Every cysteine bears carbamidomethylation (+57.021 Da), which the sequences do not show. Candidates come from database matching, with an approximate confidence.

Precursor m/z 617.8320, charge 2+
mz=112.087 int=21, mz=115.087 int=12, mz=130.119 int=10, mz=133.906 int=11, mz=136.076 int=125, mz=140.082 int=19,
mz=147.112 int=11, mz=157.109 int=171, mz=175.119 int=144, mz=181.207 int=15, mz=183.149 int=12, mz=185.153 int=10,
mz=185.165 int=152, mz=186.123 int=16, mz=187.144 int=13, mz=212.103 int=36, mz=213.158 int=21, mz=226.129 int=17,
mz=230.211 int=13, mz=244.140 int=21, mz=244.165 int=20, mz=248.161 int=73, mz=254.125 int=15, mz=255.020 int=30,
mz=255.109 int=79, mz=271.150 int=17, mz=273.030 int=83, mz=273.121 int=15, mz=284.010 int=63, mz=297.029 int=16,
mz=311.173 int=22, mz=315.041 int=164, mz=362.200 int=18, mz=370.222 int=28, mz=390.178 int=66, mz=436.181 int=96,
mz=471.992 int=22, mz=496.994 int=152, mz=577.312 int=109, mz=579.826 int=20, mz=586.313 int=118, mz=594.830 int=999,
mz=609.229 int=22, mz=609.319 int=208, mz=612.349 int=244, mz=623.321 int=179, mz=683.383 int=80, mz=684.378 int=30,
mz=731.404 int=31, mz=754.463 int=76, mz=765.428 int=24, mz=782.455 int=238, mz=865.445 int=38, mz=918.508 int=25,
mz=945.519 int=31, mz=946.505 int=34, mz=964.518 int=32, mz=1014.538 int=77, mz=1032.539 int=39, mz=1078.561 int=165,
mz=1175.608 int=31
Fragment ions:
y1+: 147.112
precursor-NH3++: 609.319
immonium Y: 136.076
Match: (ac)-CSYVPTKPIK
P(correct): 0.45
Observed mass: 1233.649 Da

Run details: Species of origin: Homo sapiens. Digestion enzyme: trypsin. The fragmentation method was HCD.